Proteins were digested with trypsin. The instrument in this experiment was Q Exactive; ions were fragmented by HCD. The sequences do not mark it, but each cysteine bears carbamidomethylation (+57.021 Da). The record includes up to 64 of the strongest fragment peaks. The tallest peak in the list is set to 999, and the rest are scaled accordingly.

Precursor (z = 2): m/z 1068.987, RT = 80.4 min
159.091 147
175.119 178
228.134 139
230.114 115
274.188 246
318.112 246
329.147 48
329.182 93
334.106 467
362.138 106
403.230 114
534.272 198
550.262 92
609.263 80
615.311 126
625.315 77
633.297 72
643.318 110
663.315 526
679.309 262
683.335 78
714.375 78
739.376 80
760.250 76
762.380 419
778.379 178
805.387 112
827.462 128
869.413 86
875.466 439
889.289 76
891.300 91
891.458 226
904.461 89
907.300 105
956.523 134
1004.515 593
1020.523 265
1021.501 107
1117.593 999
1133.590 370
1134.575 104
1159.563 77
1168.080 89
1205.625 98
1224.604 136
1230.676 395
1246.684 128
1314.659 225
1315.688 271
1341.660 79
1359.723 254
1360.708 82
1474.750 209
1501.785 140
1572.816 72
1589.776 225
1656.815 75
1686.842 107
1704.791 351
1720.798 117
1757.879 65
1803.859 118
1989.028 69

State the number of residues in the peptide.
18 amino acid residues.

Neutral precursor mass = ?
The calculation (m/z − 1.00728) × 2 returns 2135.959 Da.

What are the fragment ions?
175.119 y1, 274.188 y2, 403.230 y3, 534.272 y4, 663.315 y5, 762.380 y6, 875.466 y7, 1004.515 y8, 1117.593 y9, 1230.676 y10, 1359.723 y11, 1474.750 y12, 1589.776 y13, 1704.791 y14, 1803.859 y15, 334.106 b3, 907.300 b8, 760.250 b7-18, 889.289 b8-18, 362.138 internal DM[+15.9949]V

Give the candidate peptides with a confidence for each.
ADM[+15.9949]VDDDEILELVEMEVR
Estimated confidence: 99%

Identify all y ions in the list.
y1, y2, y3, y4, y5, y6, y7, y8, y9, y10, y11, y12, y13, y14 and y15.

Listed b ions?
b3 and b8.

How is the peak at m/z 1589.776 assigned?
The identity of the m/z 1589.776 peak is y13: the last 13 residues (DDEILELVEMEVR), charge 1+.